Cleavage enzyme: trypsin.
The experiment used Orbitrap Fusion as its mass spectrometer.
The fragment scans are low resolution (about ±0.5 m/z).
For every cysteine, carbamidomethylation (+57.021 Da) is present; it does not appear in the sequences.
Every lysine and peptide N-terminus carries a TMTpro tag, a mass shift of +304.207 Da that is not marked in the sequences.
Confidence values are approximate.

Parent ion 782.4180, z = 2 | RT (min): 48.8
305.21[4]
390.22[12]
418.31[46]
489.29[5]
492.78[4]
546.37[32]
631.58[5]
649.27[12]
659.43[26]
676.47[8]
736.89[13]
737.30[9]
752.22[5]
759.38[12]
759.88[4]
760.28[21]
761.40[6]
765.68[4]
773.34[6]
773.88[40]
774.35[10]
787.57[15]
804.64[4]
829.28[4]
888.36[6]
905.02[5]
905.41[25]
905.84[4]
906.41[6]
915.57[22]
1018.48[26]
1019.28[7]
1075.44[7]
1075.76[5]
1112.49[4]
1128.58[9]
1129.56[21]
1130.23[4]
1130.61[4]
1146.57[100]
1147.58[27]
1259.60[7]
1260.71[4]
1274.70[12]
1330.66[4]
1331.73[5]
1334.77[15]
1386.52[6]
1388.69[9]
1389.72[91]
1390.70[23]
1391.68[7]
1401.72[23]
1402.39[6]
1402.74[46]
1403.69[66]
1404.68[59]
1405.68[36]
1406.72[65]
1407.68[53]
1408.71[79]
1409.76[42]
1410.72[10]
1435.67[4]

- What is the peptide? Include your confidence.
  IQLQQCAQDR
Posterior probability: 0.99

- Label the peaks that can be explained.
  390.22 a1 | 418.31 b1 or y3 | 489.29 y4 | 546.37 b2 | 631.58 a3 | 649.27 y5 | 659.43 b3 | 759.38 y6-H2O or a4 | 760.28 y6-NH3 | 761.40 y6-NH3 M+1 | 773.88 prec-H2O^2 | 787.57 b4 | 888.36 y7-NH3 | 905.41 y7 | 915.57 b5 | 1018.48 y8 | 1075.76 b6 | 1128.58 b7-H2O or y9-H2O | 1129.56 y9-NH3 or b7-NH3 | 1146.57 y9 | 1147.58 y9 M+1 | 1274.70 b8 | 1389.72 b9 | 1390.70 b9 M+1

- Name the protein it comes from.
  LY6/PLAUR domain containing 3 (LYPD3, A0A5F8AD82), residues 131 to 140; the same sequence is also encoded elsewhere (other genes: 1).

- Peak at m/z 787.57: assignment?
  Ion: b4. m/z: 787.57. Corresponds to the first 4 residues (IQLQ), charge 1+.

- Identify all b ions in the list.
  b2, b3, b4, b5, b6, b8 and b9.

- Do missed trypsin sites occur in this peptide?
  None were missed.